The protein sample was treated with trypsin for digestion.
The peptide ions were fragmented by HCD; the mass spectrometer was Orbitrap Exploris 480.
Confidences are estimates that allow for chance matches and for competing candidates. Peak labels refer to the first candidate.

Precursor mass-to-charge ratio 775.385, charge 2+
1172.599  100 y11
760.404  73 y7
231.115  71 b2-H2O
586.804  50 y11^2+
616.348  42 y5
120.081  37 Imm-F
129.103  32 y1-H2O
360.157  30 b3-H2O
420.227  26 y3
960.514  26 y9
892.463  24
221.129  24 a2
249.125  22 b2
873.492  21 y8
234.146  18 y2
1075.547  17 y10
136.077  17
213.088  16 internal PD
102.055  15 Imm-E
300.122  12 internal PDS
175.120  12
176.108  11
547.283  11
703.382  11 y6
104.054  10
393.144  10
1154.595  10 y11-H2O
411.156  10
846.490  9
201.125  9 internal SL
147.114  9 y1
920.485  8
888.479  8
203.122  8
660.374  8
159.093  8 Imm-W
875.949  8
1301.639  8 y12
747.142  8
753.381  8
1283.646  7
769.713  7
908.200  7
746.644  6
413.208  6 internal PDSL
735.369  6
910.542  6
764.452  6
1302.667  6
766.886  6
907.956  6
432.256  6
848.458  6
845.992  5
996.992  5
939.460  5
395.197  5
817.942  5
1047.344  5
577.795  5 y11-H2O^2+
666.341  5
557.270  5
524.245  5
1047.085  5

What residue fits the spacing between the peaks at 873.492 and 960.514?
The step is 87.022; serine (S) has residue mass 87.032 and matches it.

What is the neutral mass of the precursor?
M = (m/z − 1.00728) × 2 = 1548.755 Da.

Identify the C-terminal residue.
Residue: lysine (K).

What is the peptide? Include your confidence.
FTEPDSLGSPVWSK
Probability: 99%
Lower-ranked matches: none

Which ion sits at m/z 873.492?
m/z 873.492, ion y8, the last 8 residues (LGSPVWSK), charge 1+.

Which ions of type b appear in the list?
b2.